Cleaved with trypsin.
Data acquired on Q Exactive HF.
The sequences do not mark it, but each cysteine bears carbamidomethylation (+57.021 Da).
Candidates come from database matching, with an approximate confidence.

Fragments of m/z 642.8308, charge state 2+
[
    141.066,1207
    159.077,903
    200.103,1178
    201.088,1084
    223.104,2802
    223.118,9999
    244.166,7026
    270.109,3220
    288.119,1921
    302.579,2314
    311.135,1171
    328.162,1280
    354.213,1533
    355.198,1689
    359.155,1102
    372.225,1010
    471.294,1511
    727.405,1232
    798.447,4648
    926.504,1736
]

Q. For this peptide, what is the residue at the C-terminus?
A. Lysine, i.e. K.

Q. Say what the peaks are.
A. 141.066 [b2-H2O], 159.077 [b2], 200.103 [int(AQ)], 201.088 [int(EA)], 244.166 [y2], 270.109 [b3-H2O], 288.119 [b3], 328.162 [int(QAQ)], 354.213 [y3-H2O], 355.198 [y3-NH3], 359.155 [b4], 372.225 [y3], 471.294 [y4], 727.405 [y6], 798.447 [y7], 926.504 [y8]

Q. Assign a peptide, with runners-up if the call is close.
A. ASEAQAQQVQPK (99%)